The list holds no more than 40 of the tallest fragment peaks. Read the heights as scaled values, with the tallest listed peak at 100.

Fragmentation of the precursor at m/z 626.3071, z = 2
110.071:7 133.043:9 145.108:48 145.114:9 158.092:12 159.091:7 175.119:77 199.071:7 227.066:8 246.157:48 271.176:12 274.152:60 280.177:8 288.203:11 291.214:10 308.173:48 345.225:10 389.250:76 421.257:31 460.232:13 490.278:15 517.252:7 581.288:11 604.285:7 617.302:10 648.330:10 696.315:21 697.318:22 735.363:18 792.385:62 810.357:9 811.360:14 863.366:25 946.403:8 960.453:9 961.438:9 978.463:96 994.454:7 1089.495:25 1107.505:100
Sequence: [+144.1021]-EWGSGSDTLR - 0.99
Modified residues: an iTRAQ 4-plex tag on the N-terminus
Chemical formula: C50[13C]3H82N15[15N]O19
Calculated monoisotopic mass: 1250.6013 Da
Cleavages seen: 7 of 9
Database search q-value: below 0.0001
Source protein: Sarcoplasmic/endoplasmic reticulum calcium ATPase 2 (Atp2a2, O55143)
Position in protein: 550-559
Species: Mus musculus
Identified fragments:
y1+	175.119
y2+	288.203
y3+	389.250
y6+	648.330
y7+	735.363
y8+	792.385
y9+	978.463
b1+	274.152
b2+	460.232
b3+	517.252
b4+	604.285
b7+	863.366
y1-NH3+	158.092
y2-NH3+	271.176
y9-H2O+	960.453
y9-NH3+	961.438
b8-H2O+	946.403
a1+	246.157
precursor-H2O++	617.302
W immonium	159.091
tag ion	145.108

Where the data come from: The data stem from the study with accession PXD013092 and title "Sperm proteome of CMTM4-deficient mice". The sample comes from Mus musculus. Recorded for this sample: material: sperm; itraq mix: Cmtm4 knockout and wild type. Digest: trypsin. Acquisition instrument: Q Exactive.